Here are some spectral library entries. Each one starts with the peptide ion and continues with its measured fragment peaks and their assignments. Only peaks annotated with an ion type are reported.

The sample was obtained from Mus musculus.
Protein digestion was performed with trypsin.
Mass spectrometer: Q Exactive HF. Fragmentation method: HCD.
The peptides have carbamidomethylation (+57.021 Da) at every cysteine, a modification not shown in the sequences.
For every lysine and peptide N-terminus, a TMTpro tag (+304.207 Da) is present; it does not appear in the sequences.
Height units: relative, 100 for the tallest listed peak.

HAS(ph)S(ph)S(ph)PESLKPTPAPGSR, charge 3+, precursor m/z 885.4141
'782.417': 100 <y8>
'442.274': 75 <b1>
'513.311': 47 <b2>
'416.226': 46 <y4>
'305.215': 46 <cleaved tag>
'584.316': 43 <y6>
'820.970': 36 <y13++>
'414.279': 29 <a1>
'764.406': 23 <y8-H2O>
'175.119': 21 <y1>
'399.199': 21 <y4-NH3>
'707.922': 19 <y11++>
'582.333': 18 <b3-H3PO4>
'607.864': 11 <y9++>
'811.965': 10 <y13-H2O++>
'859.524': 9 <internal PESLK>
'1214.719': 8 <y9>
'1640.926': 8 <y13>
'664.405': 7 <y10++>
'485.316': 6 <a2>
'1414.829': 6 <y11>
'398.215': 6 <y4-H2O>
Conf.: 0.99